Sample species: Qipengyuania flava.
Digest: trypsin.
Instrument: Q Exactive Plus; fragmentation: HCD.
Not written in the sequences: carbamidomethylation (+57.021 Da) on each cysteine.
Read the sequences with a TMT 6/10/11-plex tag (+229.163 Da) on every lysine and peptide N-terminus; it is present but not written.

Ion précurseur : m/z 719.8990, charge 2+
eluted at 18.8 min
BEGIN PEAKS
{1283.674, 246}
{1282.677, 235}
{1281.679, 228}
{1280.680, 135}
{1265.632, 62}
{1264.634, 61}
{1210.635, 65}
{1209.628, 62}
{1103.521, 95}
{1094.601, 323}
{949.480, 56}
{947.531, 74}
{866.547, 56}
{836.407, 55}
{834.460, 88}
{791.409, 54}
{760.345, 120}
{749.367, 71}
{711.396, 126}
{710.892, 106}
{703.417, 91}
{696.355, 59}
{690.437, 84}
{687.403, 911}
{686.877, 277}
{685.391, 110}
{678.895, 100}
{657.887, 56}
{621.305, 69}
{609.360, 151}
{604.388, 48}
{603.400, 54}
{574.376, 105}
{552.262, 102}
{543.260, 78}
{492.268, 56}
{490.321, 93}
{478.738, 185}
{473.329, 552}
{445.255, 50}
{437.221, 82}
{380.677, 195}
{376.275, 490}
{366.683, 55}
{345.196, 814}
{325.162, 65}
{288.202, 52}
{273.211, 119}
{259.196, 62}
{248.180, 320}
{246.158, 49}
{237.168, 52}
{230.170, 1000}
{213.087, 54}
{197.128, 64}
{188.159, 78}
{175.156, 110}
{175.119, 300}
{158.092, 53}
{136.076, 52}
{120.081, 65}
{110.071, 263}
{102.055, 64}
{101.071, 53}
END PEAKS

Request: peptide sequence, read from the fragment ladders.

The precursor ion (m/z 719.8990, charge 2+) has a neutral mass of 1437.783 Da.

With water plus a proton (19.018) as the starting point, the y ladder from the C-terminus reads:
y1 376.275: +357.257 = K(+229.16)
y2 490.321: +114.046 = N
y3 603.400: +113.079 = L/I
y4 690.437: +87.037 = S
y6 947.531: +257.094 = a gap that could be C(+57.02) + P, or E + Q
y7 1094.601: +147.070 = F
From the last y ion up to MH+: 344.19 = D with the terminal +229.16

The b ladder begins at 1.007 (a proton) and is read from the N-terminus:
b1 345.196: +344.189 = D with the terminal +229.16
b2 492.268: +147.072 = F
b3 621.305: +129.037 = E
b4 749.367: +128.062 = Q
b5 836.407: +87.040 = S
b6 949.480: +113.073 = L/I
MH+ less water exceeds the last b ion by 471.30, corresponding to a gap that could be K(+229.16) + N

DFEQSLNK is the matched peptide, and its calculated mass is 1437.787 Da. The steps do not tell L from I, so the letters chosen there are not shown by the ladders.

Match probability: 0.99
Ion assignments: 376.275 = y1+, 490.321 = y2+, 603.400 = y3+, 690.437 = y4+, 947.531 = y6+, 1094.601 = y7+, 345.196 = b1+, 492.268 = b2+, 621.305 = b3+, 749.367 = b4+, 836.407 = b5+, 949.480 = b6+, 710.892 = precursor-H2O++, 101.071 = imm Q, 102.055 = imm E, 120.081 = imm F, 230.170 = cleaved tag, 711.396 = precursor-H2O++ iso1